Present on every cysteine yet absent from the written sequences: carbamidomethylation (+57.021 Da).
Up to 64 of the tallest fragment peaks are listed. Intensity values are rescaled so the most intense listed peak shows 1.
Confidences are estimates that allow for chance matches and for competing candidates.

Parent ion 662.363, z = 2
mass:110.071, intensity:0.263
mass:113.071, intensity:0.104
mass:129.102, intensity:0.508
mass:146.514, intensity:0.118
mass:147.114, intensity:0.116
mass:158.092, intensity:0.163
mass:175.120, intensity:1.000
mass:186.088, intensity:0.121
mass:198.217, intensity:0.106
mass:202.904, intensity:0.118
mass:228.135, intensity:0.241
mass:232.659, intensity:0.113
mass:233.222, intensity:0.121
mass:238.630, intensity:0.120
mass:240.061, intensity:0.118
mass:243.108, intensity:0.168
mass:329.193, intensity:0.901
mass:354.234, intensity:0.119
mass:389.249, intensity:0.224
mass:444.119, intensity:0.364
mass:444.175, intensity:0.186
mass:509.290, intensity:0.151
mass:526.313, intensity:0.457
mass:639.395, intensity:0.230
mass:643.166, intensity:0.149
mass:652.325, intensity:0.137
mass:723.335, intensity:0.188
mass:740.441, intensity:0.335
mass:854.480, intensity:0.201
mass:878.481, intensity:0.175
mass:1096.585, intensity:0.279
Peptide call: INNQNTLHTIR (0.99)
Elemental formula: C55H94N20O18
Calculated mass: 1322.7055 Da
Share of listed intensity explained: 49%
Cleavages seen: 7 of 10
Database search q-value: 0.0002
Precursor neutral mass: 1322.711 Da
Order not fixed by the main ion series: I1-N2, N3-Q4, T9-I10
Ion assignments:
110.071: immonium H
158.092: y1-NH3
175.120: y1
228.135: b2
243.108: internal-NQ
389.249: y3
509.290: y4-NH3
526.313: y4
639.395: y5
740.441: y6
854.480: y7
1096.585: y9

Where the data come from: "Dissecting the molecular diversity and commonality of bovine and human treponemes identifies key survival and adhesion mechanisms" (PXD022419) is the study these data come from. Conditions of this sample: material: cell pellet. For digestion, trypsin was used. Instrument = Q Exactive.